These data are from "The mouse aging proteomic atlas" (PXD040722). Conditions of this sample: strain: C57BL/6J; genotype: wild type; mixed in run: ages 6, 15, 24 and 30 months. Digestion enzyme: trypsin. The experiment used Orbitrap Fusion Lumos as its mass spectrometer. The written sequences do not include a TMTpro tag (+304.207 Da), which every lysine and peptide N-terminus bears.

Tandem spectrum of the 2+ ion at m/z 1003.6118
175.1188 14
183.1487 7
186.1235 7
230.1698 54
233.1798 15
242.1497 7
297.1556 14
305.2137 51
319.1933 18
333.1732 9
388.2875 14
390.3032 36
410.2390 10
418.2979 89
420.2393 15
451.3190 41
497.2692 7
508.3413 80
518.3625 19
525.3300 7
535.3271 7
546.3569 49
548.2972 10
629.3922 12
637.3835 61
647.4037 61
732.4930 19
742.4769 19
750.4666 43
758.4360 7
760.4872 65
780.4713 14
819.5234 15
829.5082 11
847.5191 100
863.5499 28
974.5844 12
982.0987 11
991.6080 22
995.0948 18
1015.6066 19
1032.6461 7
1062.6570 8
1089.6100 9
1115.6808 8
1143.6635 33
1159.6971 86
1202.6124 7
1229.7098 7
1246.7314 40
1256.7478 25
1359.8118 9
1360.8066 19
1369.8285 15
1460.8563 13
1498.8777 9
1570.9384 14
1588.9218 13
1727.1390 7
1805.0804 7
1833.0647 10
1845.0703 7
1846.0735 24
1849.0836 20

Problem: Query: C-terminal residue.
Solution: Lysine, K.

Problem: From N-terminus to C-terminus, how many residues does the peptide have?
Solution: The peptide is 13 residues long.

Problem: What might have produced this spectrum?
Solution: LQTLSPAQLLEGK [almost certain]

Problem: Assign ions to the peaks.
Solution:
- y1, 451.3190
- y2, 508.3413
- y3, 637.3835
- y4, 750.4666
- y5, 863.5499
- y6, 991.6080
- y8, 1159.6971
- y9, 1246.7314
- y10, 1359.8118
- y11, 1460.8563
- y12, 1588.9218
- b1, 418.2979
- b2, 546.3569
- b3, 647.4037
- b4, 760.4872
- b5, 847.5191
- b7, 1015.6066
- b8, 1143.6635
- b9, 1256.7478
- b10, 1369.8285
- b11, 1498.8777
- y6-17, 974.5844
- y9-17, 1229.7098
- b3-18, 629.3922
- b4-18, 742.4769
- b5-18, 829.5082
- a1, 390.3032
- a2, 518.3625
- a4, 732.4930
- a5, 819.5234
- parent-17^2+, 995.0948
- internal QL, 242.1497
- internal PAQ, 297.1556
- internal PAQL, 410.2390
- intact tag, 305.2137

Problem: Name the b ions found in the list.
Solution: b1, b2, b3, b4, b5, b7, b8, b9, b10 and b11.